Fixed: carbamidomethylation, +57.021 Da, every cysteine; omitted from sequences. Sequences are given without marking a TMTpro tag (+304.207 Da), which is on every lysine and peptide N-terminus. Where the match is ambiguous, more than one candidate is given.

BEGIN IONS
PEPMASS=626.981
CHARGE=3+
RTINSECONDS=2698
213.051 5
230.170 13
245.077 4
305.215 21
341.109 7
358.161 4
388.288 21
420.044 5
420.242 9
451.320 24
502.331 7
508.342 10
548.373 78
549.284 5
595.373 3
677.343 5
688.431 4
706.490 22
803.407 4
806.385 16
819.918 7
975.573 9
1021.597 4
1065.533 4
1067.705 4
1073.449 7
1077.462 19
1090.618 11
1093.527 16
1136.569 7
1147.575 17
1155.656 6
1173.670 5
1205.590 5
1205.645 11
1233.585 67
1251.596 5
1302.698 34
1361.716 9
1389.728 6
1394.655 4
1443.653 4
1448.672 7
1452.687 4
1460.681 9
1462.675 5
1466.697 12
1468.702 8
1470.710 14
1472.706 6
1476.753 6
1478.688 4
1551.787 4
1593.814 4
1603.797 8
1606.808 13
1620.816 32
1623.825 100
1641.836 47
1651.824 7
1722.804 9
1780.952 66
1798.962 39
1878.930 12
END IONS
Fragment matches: y_1 at 451.320 | y_2 at 548.373 | b_1 at 420.242 | b_2 at 549.284 | b_3 at 677.343 | b_4 at 806.385 | b_6 at 1093.527 | y_4-H3PO4 at 688.431 | y_6-H3PO4 at 975.573 | y_9-H3PO4 at 1361.716 | b_8-H3PO4 at 1233.585 | a_6 at 1065.533 | parent at 1878.930 | cleaved tag at 305.215
What it could be:
#1 DEQEMRAS[+79.9663]PK, probability 0.99
PTMs: phosphorylation on S8
Elemental formula: C63[13C]14H130N17[15N]4O28PS
Matched intensity: 30%
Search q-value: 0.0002
Protein match: E3 ubiquitin-protein ligase MYCBP2 (Mycbp2, Q7TPH6)
Taxon: Mus musculus
Observed mass: 1877.921 Da

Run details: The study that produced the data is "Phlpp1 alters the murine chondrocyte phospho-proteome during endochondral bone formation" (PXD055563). Origin (species): Mus musculus. Proteolytic enzyme: trypsin. Acquired on Orbitrap Fusion Lumos.